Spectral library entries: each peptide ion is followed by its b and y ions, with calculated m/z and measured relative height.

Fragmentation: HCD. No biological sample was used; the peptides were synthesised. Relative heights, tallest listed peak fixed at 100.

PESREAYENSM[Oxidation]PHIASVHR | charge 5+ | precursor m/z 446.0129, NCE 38
156.593	18	y2^2
175.119	68	y1
206.127	4	y3^2
227.103	10	b2
235.622	3	b4^2
249.643	3	y4^2
273.824	3	y7^3
285.161	3	y5^2
300.143	9	b5^2
306.175	3	y8^3
312.178	66	y2
314.135	2	b3
335.661	21	b6^2
341.703	2	y6^2
410.233	38	y7^2
411.246	17	y3
417.193	14	b7^2
458.759	28	y8^2
470.236	4	b4
481.714	20	b8^2
498.278	38	y4
515.553	1	b13^3
532.277	1	y9^2
538.736	13	b9^2
569.315	100	y5
575.793	2	y10^2
582.252	6	b10^2
599.278	6	b5
655.770	1	b11^2
670.315	26	b6
682.399	71	y6
710.332	2	y18^3
772.825	1	b13^2
819.458	16	y7
833.379	16	b7
916.511	24	y8
962.421	13	b8
1076.464	3	b9

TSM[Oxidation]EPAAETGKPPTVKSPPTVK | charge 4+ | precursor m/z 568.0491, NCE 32
147.113	17	y1
189.087	27	b2
271.171	3	y5^2
336.122	7	b3
378.734	8	y7^2
465.165	13	b4
479.621	11	y14^3
541.334	22	y5
546.314	10	y16^3
569.993	5	y17^3
575.845	75	y11^2
602.344	100	y18^3
628.366	31	y6
633.255	8	b6
639.893	4	y12^2
645.358	11	y19^3
668.403	21	y13^2
694.370	11	y20^3
704.292	4	b7
718.927	32	y14^2
723.380	5	y21^3
756.461	12	y7
783.448	23	y15^2
818.967	31	y16^2
854.486	12	y17^2
903.012	46	y18^2
967.533	4	y19^2
1053.630	5	y10
1150.683	26	y11

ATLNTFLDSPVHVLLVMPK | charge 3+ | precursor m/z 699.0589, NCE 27
147.113	3	y1
173.092	25	b2
244.166	52	y2
375.206	22	y3
400.219	10	b4
468.789	12	y8^2
474.274	6	y4
501.267	9	b5
566.849	14	y10^2
587.359	5	y5
610.365	49	y11^2
667.879	38	y12^2
700.443	11	y6
724.421	76	y13^2
797.955	98	y14^2
799.511	12	y7
848.479	82	y15^2
905.500	100	y16^2
936.570	8	y8
962.042	46	y17^2
1035.638	3	y9
1132.691	15	y10
1219.723	7	y11
1334.750	11	y12
1447.834	7	y13

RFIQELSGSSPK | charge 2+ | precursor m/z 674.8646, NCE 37
147.113	27	y1
244.166	100	y2
304.177	2	b2
331.198	15	y3
338.187	1	y7^2
394.227	2	b6^2
417.261	5	b3
418.230	2	y4
437.743	4	b7^2
466.253	1	b8^2
475.251	5	y5
545.319	9	b4
562.283	6	y6
674.362	31	b5
675.367	52	y7
787.446	14	b6
804.410	1	y8
874.478	7	b7
931.500	13	b8
1018.532	12	b9
1045.552	2	y10
1105.564	28	b10
1192.621	1	y11
1202.616	1	b11

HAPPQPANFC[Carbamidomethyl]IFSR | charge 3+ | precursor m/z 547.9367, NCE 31
175.119	12	y1
209.103	17	b2
262.151	4	y2
266.137	26	b5^2
306.156	14	b3
314.664	14	b6^2
350.182	4	b7^2
403.209	13	b4
409.219	19	y3
522.303	22	y4
531.267	100	b5
556.271	20	y9^2
682.334	43	y5
699.357	6	b7
813.400	6	b8
829.403	34	y6
943.445	79	y7
1014.483	12	y8
1111.535	44	y9

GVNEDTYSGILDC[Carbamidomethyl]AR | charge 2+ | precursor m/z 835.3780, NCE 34
136.074	9	imm(Y)
157.097	20	b2
175.119	23	y1
246.156	8	y2
271.140	19	b3
400.183	3	b4
406.187	77	y3
515.210	2	b5
521.214	28	y4
616.257	3	b6
634.298	45	y5
747.382	12	y6
804.403	60	y7
891.435	100	y8
1054.499	59	y9
1155.546	49	y10
1270.573	39	y11
1399.616	12	y12
1513.659	5	y13

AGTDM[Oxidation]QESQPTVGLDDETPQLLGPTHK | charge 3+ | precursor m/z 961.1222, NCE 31
147.113	9	y1
284.172	9	y2
345.140	10	b4
385.219	6	y3
482.272	10	y4
492.176	12	b5
495.790	37	y9^2
539.294	70	y5
620.234	8	b6
652.378	32	y6
749.277	9	b7
765.462	21	y7
810.915	9	y15^2
836.309	10	b8
860.449	9	y16^2
959.499	36	y18^2
964.368	33	b9
990.573	100	y9
1067.045	7	y20^2
1091.621	23	y10
1220.663	14	y11
1318.558	9	b13
1335.690	15	y12
1450.717	16	y13
1620.823	22	y15

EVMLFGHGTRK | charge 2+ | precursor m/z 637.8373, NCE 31
147.113	7	y1
229.118	55	b2
299.675	4	y5^2
328.185	9	y6^2
360.159	48	b3
401.720	20	y7^2
404.262	3	y3
458.262	22	y8^2
461.283	26	y4
473.243	8	b4
523.782	50	y9^2
564.785	11	b10^2
573.316	33	y10^2
598.342	28	y5
655.363	78	y6
802.432	100	y7
915.516	42	y8
1046.556	45	y9

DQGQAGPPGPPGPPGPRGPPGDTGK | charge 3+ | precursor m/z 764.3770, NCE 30
147.113	3	y1
204.134	3	y2
244.093	25	b2
301.114	8	b3
305.182	11	y3
429.173	9	b4
500.210	8	b5
557.231	5	b6
616.823	4	y13^2
645.333	2	y14^2
671.336	3	y7
693.860	6	y15^2
728.357	2	y8
742.386	39	y16^2
770.897	21	y17^2
810.898	2	b18^2
819.423	39	y18^2
859.424	8	b19^2
867.950	100	y19^2
896.460	62	y20^2
931.979	30	y21^2
1024.519	9	y23^2
1232.638	3	y13
1386.712	2	y15